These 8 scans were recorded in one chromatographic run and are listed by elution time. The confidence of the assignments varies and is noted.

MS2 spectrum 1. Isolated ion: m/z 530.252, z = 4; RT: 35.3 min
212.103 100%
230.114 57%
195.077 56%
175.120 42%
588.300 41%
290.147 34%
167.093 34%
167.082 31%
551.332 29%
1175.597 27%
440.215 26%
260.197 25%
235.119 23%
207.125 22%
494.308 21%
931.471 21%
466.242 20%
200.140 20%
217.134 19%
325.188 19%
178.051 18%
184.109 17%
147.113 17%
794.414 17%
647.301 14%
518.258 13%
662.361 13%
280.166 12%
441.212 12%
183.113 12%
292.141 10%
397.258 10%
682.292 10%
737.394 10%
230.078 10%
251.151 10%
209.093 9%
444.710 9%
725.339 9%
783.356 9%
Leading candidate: TQPNLDNC[Carbamidomethyl]PFH[Carbamidomethyl]DQPHLK - about even; alternatively TQPNLDNC[Carbamidomethyl]PFHDQPH[Carbamidomethyl]LK - less likely; alternatively TQPNLDNC[Carbamidomethyl]PFHD[Carbamidomethyl]QPHLK - less likely
The fragments leave the site open.
Neutral mass: 2116.979 Da
Fragment assignments under the best match: 147.113 (y1), 207.125 (internal PH-CO), 212.103 (b2-H2O), 230.078 (internal DN), 230.114 (b2), 235.119 (internal PH), 251.151 (internal HL), 260.197 (y2), 325.188 (internal PNL), 397.258 (y3), 440.215 (internal PNLD), 441.212 (b4), 466.242 (y7++), 494.308 (y4), 588.300 (y9++), 682.292 (b11-H2O++), 725.339 (y11++), 737.394 (y6), 783.356 (b7), 931.471 (y7), 1175.597 (y9)

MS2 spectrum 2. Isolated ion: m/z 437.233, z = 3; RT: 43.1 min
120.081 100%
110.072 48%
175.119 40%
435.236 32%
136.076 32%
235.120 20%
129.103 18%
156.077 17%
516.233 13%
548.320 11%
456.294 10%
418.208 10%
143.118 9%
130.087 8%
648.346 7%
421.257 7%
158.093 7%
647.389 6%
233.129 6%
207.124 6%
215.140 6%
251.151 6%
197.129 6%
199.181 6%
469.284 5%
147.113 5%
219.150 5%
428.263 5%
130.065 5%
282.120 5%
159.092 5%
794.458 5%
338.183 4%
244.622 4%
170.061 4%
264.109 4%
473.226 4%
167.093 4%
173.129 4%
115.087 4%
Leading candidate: [Carbamyl]-THPHFVIPYR - highly likely
Theoretical neutral mass: 1308.6727 Da
Neutral mass: 1308.677 Da
Fragment assignments: 110.072 (immonium H), 120.081 (immonium F), 136.076 (immonium Y), 158.093 (y1-NH3), 175.119 (y1), 207.124 (internal HP-CO), 235.120 (internal HP), 264.109 (b2-H2O), 282.120 (b2), 338.183 (y2), 418.208 (y3-NH3), 435.236 (y3), 516.233 (b4), 548.320 (y4), 647.389 (y5), 794.458 (y6)

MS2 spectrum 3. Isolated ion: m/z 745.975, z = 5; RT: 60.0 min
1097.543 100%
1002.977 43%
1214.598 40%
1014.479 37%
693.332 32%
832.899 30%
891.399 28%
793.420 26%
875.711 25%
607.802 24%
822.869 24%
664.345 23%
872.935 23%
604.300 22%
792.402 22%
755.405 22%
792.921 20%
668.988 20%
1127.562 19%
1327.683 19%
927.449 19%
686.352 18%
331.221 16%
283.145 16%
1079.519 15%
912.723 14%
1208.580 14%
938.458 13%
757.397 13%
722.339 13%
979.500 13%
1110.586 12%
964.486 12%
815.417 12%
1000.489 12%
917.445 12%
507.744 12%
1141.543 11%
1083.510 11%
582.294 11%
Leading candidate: none found
Neutral mass: 3724.839 Da

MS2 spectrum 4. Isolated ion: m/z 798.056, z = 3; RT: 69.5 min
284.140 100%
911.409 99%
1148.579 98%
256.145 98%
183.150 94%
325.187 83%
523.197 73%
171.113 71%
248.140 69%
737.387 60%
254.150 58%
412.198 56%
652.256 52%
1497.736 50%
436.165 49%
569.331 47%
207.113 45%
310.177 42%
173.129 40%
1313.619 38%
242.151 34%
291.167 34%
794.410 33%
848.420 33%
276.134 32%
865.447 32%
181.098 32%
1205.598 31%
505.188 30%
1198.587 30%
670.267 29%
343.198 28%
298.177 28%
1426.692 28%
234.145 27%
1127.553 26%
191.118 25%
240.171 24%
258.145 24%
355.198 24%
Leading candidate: [Carbamidomethyl]-AFC[Carbamidomethyl]SFQIYAVPWQGTMTLSK - about even
Neutral mass: 2391.146 Da
Fragment assignments: 234.145 (y2), 248.140 (a2), 276.134 (b2), 412.198 (internal PWQ), 436.165 (b3), 505.188 (b4-H2O), 523.197 (b4), 652.256 (b5-H2O), 670.267 (b5), 737.387 (y7), 848.420 (y8-NH3), 865.447 (y8), 911.409 (b7), 1148.579 (y10)

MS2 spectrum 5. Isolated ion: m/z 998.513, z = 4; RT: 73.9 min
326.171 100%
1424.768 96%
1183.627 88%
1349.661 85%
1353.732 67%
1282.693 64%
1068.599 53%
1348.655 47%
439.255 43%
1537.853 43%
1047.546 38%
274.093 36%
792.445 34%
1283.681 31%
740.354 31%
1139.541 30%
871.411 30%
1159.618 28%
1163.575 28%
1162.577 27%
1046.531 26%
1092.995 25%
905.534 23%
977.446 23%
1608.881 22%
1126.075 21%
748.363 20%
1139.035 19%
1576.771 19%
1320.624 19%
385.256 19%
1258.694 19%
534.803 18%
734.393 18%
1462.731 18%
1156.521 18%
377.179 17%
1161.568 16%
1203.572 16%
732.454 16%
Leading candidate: GVQIQAHPSQLVLTLEGEDLGELDKAMQHISYLN[Deamidated]SR - more likely than not
Neutral mass: 3990.023 Da
Fragment assignments: 377.179 (y3), 734.393 (b7), 740.354 (y6), 1046.531 (b10), 1139.035 (y20++), 1139.541 (y20++ M+1), 1159.618 (b11), 1203.572 (y21++), 1258.694 (b12), 1320.624 (y11)

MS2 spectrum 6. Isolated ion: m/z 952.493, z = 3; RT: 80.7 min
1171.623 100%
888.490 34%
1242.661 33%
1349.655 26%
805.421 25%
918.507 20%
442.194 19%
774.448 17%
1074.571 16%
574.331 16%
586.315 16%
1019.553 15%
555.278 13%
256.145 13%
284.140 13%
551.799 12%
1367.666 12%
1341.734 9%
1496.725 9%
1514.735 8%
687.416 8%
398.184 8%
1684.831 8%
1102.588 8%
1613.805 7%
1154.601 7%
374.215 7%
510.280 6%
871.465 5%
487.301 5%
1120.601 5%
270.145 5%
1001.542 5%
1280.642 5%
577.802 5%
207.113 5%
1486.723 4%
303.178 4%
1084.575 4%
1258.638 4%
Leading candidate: [Formyl]-LQDGLLHITTC[Carbamidomethyl]SFVAPWNSLSLAQR - highly likely
Theoretical neutral mass: 2854.4436 Da
Neutral mass: 2854.457 Da
Fragment assignments: 256.145 (internal PW-CO), 270.145 (b2), 284.140 (internal PW), 303.178 (y2), 374.215 (y3), 398.184 (internal PWN), 442.194 (b4), 487.301 (y4), 510.280 (b9++), 551.799 (b10-H2O++), 555.278 (b5), 574.331 (y5), 577.802 (y10-NH3++), 586.315 (y10++), 687.416 (y6), 774.448 (y7), 805.421 (b7), 871.465 (y8-NH3), 888.490 (y8), 918.507 (b8), 1001.542 (b9-H2O), 1019.553 (b9), 1074.571 (y9), 1102.588 (b10-H2O), 1120.601 (b10), 1154.601 (y10-NH3), 1171.623 (y10), 1242.661 (y11), 1280.642 (b11), 1341.734 (y12), 1349.655 (b12-H2O), 1367.666 (b12), 1496.725 (b13-H2O), 1514.735 (b13), 1613.805 (b14), 1684.831 (b15)

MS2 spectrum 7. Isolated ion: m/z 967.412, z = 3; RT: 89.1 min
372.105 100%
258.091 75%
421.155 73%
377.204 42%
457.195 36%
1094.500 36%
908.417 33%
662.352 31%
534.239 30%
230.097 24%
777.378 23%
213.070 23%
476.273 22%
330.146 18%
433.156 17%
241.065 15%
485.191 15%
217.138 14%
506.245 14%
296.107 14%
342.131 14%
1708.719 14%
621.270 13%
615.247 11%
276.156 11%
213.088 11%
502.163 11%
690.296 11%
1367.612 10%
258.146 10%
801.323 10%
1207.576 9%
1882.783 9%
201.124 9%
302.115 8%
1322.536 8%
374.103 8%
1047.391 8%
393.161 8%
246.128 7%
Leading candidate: C[Pyro-carbamidomethyl]PMIPC[Carbamidomethyl]YISSPDEC[Carbamidomethyl]LWMDWVTEK - more likely than not
Neutral mass: 2899.214 Da
Fragment assignments: 201.124 (internal IS), 213.070 (a2), 213.088 (internal PD), 230.097 (internal PC[Carbamidomethyl]-CO), 241.065 (b2), 258.091 (internal PC[Carbamidomethyl]), 258.146 (y2-H2O), 276.156 (y2), 302.115 (internal DW), 342.131 (internal PDE), 372.105 (b3), 377.204 (y3), 421.155 (internal PC[Carbamidomethyl]Y), 433.156 (internal WMD), 457.195 (a4), 476.273 (y4), 485.191 (b4), 502.163 (internal PDEC[Carbamidomethyl]), 534.239 (internal IPC[Carbamidomethyl]Y), 615.247 (internal PDEC[Carbamidomethyl]L), 621.270 (internal PC[Carbamidomethyl]YIS), 662.352 (y5), 777.378 (y6), 801.323 (internal PDEC[Carbamidomethyl]LW), 908.417 (y7), 1094.500 (y8), 1207.576 (y9), 1367.612 (y10), 1708.719 (y13), 1882.783 (y15)

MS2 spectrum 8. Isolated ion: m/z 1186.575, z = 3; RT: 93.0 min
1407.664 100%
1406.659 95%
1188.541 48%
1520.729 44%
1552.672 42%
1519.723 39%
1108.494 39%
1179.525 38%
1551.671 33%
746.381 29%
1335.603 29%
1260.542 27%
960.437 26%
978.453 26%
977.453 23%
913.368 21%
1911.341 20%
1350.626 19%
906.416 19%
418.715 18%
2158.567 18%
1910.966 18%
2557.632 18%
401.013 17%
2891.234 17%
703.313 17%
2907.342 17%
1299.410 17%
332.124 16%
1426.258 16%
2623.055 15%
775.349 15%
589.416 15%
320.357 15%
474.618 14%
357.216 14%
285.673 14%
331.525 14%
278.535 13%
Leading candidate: KLDTN[Deamidated]SDGQLDFSEFLNLIGGLAMAC[Carbamidomethyl]HDSFLK - more likely than not
Neutral mass: 3556.703 Da
Fragment assignments: 357.216 (b3), 703.313 (b13-NH3++), 746.381 (y6), 775.349 (b7), 906.416 (y7), 960.437 (b9), 977.453 (y8), 978.453 (y8 M+1), 1108.494 (y9), 1179.525 (y10), 1188.541 (b11), 1335.603 (b12), 1406.659 (y13), 1407.664 (y13 M+1), 1519.723 (y14), 1520.729 (y14 M+1), 1551.671 (b14), 1552.672 (b14 M+1)

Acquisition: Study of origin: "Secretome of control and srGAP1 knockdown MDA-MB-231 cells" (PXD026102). Origin (species): Homo sapiens. Experimental condition: strain: MDA-MB-231; material: conditioned medium (secretome); health: breast cancer; time: 48 h conditioning. Digestion protease: trypsin. Spectra from Q Exactive HF.